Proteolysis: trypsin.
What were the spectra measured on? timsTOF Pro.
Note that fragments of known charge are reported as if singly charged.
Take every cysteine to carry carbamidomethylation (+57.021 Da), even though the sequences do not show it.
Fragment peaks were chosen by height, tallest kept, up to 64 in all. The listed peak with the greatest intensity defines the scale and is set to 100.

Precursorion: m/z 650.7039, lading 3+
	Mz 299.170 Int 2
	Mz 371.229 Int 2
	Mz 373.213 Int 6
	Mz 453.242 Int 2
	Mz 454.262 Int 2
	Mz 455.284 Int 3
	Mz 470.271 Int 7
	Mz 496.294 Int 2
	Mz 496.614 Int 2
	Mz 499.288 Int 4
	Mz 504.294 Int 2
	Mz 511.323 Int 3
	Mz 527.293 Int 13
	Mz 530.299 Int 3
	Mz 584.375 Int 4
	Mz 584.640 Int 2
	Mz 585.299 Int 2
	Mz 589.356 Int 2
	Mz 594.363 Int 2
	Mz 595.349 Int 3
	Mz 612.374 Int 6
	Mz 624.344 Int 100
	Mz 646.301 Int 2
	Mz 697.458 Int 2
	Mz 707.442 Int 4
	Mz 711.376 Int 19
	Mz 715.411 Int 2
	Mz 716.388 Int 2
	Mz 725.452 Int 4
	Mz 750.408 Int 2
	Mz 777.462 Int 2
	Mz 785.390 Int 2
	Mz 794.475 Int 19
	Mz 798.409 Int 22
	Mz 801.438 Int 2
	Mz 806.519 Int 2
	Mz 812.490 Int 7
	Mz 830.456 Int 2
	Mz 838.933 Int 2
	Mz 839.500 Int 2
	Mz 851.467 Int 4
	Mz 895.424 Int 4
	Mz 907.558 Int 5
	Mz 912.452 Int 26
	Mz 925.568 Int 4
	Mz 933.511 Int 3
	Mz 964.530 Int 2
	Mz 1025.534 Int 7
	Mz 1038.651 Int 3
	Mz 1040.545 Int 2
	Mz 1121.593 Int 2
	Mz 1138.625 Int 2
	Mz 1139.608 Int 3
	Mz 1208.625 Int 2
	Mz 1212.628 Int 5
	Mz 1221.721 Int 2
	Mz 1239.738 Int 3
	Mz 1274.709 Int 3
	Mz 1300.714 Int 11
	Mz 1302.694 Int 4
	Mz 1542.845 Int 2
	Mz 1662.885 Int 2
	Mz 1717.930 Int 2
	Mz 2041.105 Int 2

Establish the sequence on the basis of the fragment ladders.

From precursor m/z 650.7039 and charge 3+, the neutral mass comes to 1949.090 Da.

The y series is read from the C-terminus and starts from water plus a proton (19.018):
y? 373.213: +354.195 = an unresolved gap
y? 470.271: +97.058 = P
y? 527.293: +57.022 = G
y? 624.344: +97.051 = P
y? 711.376: +87.032 = S
y? 798.409: +87.033 = S
y? 912.452: +114.043 = N
y? 1025.534: +113.082 = L/I
y? 1138.625: +113.091 = L/I
Subtracting the last y ion from MH+: 811.47 = an unresolved gap

b ladder (N-terminus first), start = proton (1.007):
b? 371.229: +370.222 = an unresolved gap
b? 499.288: +128.059 = Q
b? 612.374: +113.086 = L/I
b? 725.452: +113.078 = L/I
b? 812.490: +87.038 = S
b? 925.568: +113.078 = L/I
b? 1038.651: +113.083 = L/I
b? 1239.738: +201.087 = a gap that could be N + S

What the steps support is [gap 370.222]QLLSLLNSSPGP[gap 354.195]; they leave the rest open. L stands for leucine or isoleucine, which have the same mass.

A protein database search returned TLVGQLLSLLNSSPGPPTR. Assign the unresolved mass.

TLVG accounts for the 370.222 gap (calc. 370.222).
PTR accounts for the 354.195 gap (calc. 354.202).
Peptide mass: 1949.095 Da (calculated).

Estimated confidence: 0.99
Fragment annotation:
GQL internal 299.170
b_4 371.229
y_3 373.213
y_4-NH3 453.242
y_4 470.271
b_5 499.288
y_5 527.293
a_6 584.375
b_6-H2O 594.363
b_6-NH3 595.349
b_6 612.374
y_6 624.344
a_7 697.458
b_7-H2O 707.442
y_7 711.376
b_7 725.452
b_8-H2O 794.475
y_8 798.409
b_8 812.490
y_9-NH3 895.424
b_9-H2O 907.558
y_9 912.452
b_9 925.568
y_10 1025.534
b_10 1038.651
y_11-NH3 1121.593
y_11 1138.625
y_12-NH3 1208.625
b_12-H2O 1221.721
b_12 1239.738